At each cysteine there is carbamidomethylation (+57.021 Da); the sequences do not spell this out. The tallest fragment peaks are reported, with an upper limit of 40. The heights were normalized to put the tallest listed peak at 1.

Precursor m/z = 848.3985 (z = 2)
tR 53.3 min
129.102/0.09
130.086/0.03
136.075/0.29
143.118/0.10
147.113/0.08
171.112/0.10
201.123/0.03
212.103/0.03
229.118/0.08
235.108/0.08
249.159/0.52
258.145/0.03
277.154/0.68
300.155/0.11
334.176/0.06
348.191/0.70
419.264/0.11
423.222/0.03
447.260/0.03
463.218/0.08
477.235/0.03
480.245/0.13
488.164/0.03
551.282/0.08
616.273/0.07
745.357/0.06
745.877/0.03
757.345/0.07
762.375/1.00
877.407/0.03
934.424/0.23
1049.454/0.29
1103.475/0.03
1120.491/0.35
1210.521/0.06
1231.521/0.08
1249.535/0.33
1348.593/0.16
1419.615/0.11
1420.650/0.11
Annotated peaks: {"y1-H2O": 129.102, "y1-NH3": 130.086, "imm(Y)": 136.075, "internal AV-CO": 143.118, "y1": 147.113, "internal AV": 171.112, "internal VE-CO": 201.123, "internal PN": 212.103, "internal VE": 229.118, "internal YA": 235.108, "a2": 249.159, "y2-H2O": 258.145, "b2": 277.154, "internal AVE": 300.155, "internal YAV": 334.176, "b3": 348.191, "a4": 419.264, "y3": 423.222, "b4": 447.260, "y4-NH3": 463.218, "y4": 480.245, "y5": 551.282, "internal PNAGFE": 616.273, "y7-NH3": 745.357, "b7": 762.375, "y8": 877.407, "b9": 934.424, "y10": 1049.454, "y11-NH3": 1103.475, "y11": 1120.491, "y12-H2O": 1231.521, "y12": 1249.535, "y13": 1348.593, "b14": 1420.650}
ID: IYAVEADGDPNAGFEK (99%)
Elemental formula: C75H110N18O27
Mass error: +2.2 ppm
Protein: Chromodomain-helicase-DNA-binding protein 1 (CHD1, O14646)
Order not fixed by the main ion series: I1-Y2, P10-N11

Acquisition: The biological material was derived from Homo sapiens. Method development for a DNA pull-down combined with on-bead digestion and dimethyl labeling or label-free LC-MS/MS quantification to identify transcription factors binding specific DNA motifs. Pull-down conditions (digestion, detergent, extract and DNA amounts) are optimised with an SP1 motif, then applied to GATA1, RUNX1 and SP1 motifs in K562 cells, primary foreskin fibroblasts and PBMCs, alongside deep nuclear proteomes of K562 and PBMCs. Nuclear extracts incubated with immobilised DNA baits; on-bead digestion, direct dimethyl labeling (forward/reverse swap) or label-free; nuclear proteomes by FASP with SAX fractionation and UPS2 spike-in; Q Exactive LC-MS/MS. Sample conditions: strain: K562; treatment: none (nuclear proteome); extract: nuclear extract, FASP digest; method: label-free, SAX fractionation; fraction: SAX pH 3. The data were collected using HCD fragmentation.